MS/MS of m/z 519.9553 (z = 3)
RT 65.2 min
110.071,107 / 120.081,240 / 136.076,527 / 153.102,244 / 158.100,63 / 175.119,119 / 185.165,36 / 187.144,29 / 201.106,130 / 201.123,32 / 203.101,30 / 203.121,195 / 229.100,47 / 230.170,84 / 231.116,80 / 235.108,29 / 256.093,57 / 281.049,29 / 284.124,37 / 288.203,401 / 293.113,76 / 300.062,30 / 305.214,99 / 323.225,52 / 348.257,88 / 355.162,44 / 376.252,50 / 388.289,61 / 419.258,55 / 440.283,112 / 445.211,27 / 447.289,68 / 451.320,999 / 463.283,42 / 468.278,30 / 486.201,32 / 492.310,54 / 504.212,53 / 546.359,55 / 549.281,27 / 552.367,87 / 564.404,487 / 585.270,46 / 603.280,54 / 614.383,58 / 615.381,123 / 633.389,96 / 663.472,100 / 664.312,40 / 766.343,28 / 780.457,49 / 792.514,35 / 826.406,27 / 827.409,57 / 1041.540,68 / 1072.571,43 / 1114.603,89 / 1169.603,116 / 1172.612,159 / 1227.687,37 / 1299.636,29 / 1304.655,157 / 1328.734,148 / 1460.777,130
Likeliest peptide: MVVDSAYEVIK[TMTpro]
Assignment confidence: firm, 99%
Modifications: a TMTpro tag on K11
Chemical formula: C64[13C]7H117N13[15N]2O21S
Error: -0.3 ppm
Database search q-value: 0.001
Observed mass: 1556.844 Da
Stretches of unproven order: M1-V2, V3-D4, S5-A6
Peaks accounted for:
- 136.076: Y immonium
- 203.121: a2
- 231.116: b2
- 305.214: cleaved tag
- 445.211: b4
- 451.320: y1
- 564.404: y2
- 585.270: b6-18
- 603.280: b6
- 663.472: y3
- 766.343: b7
- 792.514: y4

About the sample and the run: Organism: Rattus norvegicus. Peptides were produced with trypsin as the protease. Acquired on Q Exactive HF.